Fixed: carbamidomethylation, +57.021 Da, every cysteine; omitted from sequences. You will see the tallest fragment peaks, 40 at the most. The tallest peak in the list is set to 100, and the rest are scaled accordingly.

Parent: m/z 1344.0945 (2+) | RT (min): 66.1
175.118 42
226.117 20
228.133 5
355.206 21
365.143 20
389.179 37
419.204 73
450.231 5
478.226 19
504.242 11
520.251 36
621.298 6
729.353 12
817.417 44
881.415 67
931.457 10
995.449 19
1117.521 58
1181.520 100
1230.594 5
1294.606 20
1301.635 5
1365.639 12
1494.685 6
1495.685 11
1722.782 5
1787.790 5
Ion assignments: 175.12: y1; 419.20: y3; 520.25: y4; 621.30: y5; 881.42: y7; 995.45: y8; 1181.52: y10; 1294.61: y11; 1365.64: y12; 1494.69: y13; 365.14: b3; 478.23: b4; 355.21: y3-CH4SO; 817.42: y7-CH4SO; 931.46: y8-CH4SO; 1117.52: y10-CH4SO; 1301.64: y12-CH4SO; 1722.78: y15-CH4SO; 450.23: a4; 228.13: internal-NL; 504.24: internal-NLFE
Matches: {"YSNLFEM[+15.9949]YEEAIGENPYTTPM[+15.9949]R": 0.90}
Mods: oxidation on M7 and oxidation on M21; Formula: C118H171N27O41S2; Calculated mass: 2686.1567 Da; Precursor mass error: +6.6 ppm; Share of listed intensity explained: 87%; Cleavages seen: 12 of 21; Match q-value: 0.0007; Observed mass: 2686.174 Da; Residues whose order the peaks leave open: Y1-N3, F5-E9, G13-E14, P16-Y17, P20-M21

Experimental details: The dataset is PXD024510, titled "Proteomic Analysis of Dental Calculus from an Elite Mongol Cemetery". Experimental condition: organism: Homo sapiens; material: dental calculus (archaeological); extract: SP3 protein extraction, trypsin digest. Protease used: trypsin. The spectra were recorded on Q Exactive.